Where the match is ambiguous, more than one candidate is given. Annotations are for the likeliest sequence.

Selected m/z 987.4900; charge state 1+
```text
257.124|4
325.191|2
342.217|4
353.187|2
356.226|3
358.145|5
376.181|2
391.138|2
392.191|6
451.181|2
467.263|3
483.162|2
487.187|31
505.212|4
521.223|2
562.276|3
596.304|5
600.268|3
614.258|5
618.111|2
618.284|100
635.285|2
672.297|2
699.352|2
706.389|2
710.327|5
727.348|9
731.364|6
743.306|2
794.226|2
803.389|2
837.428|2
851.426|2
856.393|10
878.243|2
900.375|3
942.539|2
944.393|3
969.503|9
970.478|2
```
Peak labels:
* 392.191 = y3
* 521.223 = y4
* 618.284 = y5
* 731.364 = y6
* 257.124 = b3
* 467.263 = b5
* 596.304 = b6
* 727.348 = b7
* 856.393 = b8
* 600.268 = y5-H2O
* 353.187 = b4-NH3
* 710.327 = b7-NH3
* 699.352 = a7
* 970.478 = precursor-NH3
* 358.145 = PEM internal
* 487.187 = PEME internal
Best hit: GQALPEMEI
Reliability: 99%
Calculated mass: 986.4743 Da | Cleavages seen: 6 of 8 | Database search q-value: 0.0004 | Protein: Heat shock protein 75 kDa, mitochondrial (TRAP1, Q12931) | Location: 135-143 | Species: Homo sapiens | Neutral mass: 986.483 Da | Order not shown by the fragments: G1-A3

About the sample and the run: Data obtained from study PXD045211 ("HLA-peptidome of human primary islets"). Organism(s): Homo sapiens. Sample conditions: material: pancreatic islets; clinical group: non-diabetic donor; treatment: none (untreated); extract: HLA class I-bound peptides (W6/32 immunoprecipitation). No protease was used to prepare these peptides. The experiment used timsTOF SCP as its mass spectrometer.